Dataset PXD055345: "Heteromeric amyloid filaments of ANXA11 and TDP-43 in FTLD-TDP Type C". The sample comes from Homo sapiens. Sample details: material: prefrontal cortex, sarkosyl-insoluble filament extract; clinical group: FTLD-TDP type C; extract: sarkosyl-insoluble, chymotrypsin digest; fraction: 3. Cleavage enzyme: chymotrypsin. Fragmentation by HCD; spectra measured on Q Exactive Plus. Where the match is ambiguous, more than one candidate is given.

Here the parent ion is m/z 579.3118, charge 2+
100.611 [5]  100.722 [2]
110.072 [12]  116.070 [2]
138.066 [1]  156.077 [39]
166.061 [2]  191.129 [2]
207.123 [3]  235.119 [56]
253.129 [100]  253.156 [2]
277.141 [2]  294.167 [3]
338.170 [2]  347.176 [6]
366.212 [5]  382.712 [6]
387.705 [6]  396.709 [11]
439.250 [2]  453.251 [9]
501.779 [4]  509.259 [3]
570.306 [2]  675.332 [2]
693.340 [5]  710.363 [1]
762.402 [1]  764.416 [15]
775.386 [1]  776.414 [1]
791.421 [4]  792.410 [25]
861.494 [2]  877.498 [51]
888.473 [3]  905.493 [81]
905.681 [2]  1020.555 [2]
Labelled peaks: [(156.077, "y1"), (253.129, "y2"), (366.212, "y3"), (1020.555, "y10"), (294.167, "b2"), (509.259, "b5"), (693.340, "b7"), (347.176, "b7^2"), (792.410, "b8"), (396.709, "b8^2"), (905.493, "b9"), (453.251, "b9^2"), (501.779, "b10^2"), (138.066, "y1-18"), (235.119, "y2-18"), (277.141, "b2-17"), (675.332, "b7-18"), (338.170, "b7-18^2"), (775.386, "b8-17"), (387.705, "b8-18^2"), (888.473, "b9-17"), (764.416, "a8"), (877.498, "a9"), (570.306, "p-18^2"), (110.072, "immonium H")]
Best candidate: HRSGAPSVLPH - 99%
Molecular formula: C50H80N18O14
Monoisotopic mass: 1156.6101 Da
Explained intensity: 93%
Taxon: Homo sapiens
Precursor neutral mass: 1156.609 Da
Order not fixed by the main ion series: S3-A5, P6-S7